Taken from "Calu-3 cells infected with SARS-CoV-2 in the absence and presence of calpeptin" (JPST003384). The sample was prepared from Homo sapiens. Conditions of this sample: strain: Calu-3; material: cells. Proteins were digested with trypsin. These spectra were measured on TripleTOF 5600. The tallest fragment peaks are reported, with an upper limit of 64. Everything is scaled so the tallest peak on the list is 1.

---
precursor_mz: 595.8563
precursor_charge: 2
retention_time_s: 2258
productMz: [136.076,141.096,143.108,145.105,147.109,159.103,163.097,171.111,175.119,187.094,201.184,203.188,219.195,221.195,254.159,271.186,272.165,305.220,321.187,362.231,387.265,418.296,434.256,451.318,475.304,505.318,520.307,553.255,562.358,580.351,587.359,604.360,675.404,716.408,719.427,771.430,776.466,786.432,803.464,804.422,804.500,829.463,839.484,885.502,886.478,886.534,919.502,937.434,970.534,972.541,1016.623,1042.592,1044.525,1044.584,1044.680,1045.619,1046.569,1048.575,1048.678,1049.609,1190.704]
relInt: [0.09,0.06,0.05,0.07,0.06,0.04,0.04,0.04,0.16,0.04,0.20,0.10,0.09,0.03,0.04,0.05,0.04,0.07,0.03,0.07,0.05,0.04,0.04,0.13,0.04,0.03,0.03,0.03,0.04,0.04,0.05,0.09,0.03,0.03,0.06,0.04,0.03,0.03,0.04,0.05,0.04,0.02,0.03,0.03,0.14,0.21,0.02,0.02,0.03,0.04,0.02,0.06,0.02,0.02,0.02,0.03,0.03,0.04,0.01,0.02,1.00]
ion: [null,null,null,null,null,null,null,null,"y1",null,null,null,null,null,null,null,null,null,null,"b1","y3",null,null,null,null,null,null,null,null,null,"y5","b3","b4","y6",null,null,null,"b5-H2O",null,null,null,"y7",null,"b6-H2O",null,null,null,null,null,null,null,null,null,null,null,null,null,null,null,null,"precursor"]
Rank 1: [+304.2054]-GLEAEVLR
Certainty: highly likely
Next best: none found
Mods: an iTRAQ 8-plex tag on the N-terminus
Chemical formula: C45[13C]7H91N14[15N]O16
Calculated mass: 1189.6973 Da
Error: +0.6 ppm
Intensity explained: 37%
Bonds covered: 6 of 7
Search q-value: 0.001
Organism: Homo sapiens
Order not shown by the fragments: V6-L7